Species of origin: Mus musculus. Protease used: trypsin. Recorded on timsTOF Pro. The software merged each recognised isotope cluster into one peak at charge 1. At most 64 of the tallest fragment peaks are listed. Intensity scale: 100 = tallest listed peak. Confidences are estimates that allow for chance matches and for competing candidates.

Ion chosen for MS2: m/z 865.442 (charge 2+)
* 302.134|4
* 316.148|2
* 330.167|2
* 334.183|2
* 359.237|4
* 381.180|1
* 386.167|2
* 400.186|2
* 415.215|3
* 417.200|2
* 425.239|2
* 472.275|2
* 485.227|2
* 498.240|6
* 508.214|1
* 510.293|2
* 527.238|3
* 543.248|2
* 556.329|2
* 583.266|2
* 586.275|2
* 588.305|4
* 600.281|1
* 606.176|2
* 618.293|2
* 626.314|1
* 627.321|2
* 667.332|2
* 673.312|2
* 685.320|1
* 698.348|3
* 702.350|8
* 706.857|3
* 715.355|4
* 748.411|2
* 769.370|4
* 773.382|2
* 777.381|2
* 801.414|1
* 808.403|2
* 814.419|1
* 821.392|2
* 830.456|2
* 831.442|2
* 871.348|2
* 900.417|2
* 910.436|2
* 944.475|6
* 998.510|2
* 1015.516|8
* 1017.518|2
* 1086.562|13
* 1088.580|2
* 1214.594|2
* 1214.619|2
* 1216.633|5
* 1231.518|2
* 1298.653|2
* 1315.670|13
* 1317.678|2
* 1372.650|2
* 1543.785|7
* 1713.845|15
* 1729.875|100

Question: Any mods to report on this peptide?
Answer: No, nothing to report.

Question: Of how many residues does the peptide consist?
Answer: It has 16 residues.

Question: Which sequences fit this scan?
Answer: {"VSDLTQAANKNNDALR": 0.99}

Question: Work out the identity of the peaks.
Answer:
b3 302.13
internal SDL 316.15
internal DLT 330.17
y3 359.24
b4 415.22
y5 588.31
b6-H2O 626.31
y6-NH3 685.32
b7-NH3 698.35
y6 702.35
b7 715.36
b8-NH3 769.37
y7 830.46
y8 944.48
y9-NH3 998.51
y9 1015.52
y10 1086.56
y11 1214.62
y12-NH3 1298.65
y12 1315.67
y14 1543.79
prec 1729.88